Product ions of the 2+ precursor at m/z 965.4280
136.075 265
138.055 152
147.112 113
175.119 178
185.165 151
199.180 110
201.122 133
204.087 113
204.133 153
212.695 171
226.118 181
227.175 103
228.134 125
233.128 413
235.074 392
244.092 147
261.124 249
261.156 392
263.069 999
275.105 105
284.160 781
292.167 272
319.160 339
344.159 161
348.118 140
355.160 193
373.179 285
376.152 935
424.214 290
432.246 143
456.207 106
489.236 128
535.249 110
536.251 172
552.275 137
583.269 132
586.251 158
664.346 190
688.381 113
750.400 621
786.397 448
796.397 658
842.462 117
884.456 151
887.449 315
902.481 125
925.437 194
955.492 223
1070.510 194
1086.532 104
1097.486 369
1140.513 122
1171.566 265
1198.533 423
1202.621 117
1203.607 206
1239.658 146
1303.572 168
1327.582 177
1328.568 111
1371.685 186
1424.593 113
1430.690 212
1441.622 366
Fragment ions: 261.156 y2 +KN, 424.214 y3 +Y, 552.275 y4 +Q, 796.397 y6 +PF, 925.437 y7 +E, 1097.486 y9 +GD, 1198.533 y10 +T, 1327.582 y11 +E, 1441.622 y12 +N, 263.069 b2 +TC[Carboxymethyl], 376.152 b3 +L, 489.236 b4 +L, 535.249 y4-NH3, 1424.593 y12-NH3, 586.251 b5-NH3, 235.074 a2, 536.251 internal PFQY, 664.346 internal PFQYK, 136.075 Y immonium
First choice: TC[Carboxymethyl]LLNETGDEPFQYKN
How sure: very strong, 99%
Close rivals: none found
Elemental formula: C83H124N20O31S; Calculated mass: 1928.8462 Da; Intensity explained: 42%; Cleavages seen: 11 of 15; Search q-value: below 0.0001; Precursor neutral mass: 1928.841 Da

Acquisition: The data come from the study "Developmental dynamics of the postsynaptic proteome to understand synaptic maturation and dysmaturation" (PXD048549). Organisms in this study: Callithrix jacchus and Mus musculus. Postsynaptic density purified by differential and sucrose gradient centrifugation; reduction, carboxymethylation, desalting, trypsin digestion; nano-LC C18 250 min gradient on Q Exactive HF-X, positive mode, top-10 data-dependent acquisition, label-free quantification. The sample: health: normal; time: adult; extract: postsynaptic density fraction. Digested with trypsin. Spectra were acquired by HCD fragmentation; the instrument was Q Exactive HF-X.